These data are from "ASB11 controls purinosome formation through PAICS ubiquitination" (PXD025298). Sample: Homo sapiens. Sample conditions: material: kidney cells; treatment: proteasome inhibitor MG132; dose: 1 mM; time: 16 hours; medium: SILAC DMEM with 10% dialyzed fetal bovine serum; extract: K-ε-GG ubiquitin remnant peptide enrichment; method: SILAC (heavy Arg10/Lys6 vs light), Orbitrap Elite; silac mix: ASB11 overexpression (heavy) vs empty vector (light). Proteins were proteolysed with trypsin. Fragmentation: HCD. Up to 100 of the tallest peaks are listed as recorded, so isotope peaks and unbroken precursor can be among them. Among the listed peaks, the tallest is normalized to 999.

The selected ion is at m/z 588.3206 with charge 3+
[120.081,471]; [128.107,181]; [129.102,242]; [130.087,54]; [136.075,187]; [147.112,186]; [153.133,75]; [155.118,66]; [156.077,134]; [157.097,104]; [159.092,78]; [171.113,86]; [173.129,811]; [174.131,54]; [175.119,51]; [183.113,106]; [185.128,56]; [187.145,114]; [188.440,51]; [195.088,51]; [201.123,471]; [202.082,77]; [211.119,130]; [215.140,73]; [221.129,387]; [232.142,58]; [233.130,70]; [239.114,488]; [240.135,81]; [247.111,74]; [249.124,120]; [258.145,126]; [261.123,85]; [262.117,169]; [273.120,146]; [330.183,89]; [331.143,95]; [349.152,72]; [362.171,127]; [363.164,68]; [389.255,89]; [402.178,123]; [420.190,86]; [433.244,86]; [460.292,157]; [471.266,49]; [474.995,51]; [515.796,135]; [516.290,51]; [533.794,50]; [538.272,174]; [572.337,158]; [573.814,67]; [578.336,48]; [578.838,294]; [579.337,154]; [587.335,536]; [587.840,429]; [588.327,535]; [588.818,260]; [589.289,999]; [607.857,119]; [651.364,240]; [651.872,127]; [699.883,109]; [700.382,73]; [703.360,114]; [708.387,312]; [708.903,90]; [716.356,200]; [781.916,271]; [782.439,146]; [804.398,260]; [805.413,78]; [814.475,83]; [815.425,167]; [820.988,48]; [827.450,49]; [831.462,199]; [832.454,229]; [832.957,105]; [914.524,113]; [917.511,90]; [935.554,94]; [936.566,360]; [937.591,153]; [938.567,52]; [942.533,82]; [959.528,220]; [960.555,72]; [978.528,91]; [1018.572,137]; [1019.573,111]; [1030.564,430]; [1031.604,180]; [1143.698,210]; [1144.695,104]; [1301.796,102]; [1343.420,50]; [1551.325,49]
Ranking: not identified
Observed mass: 1761.940 Da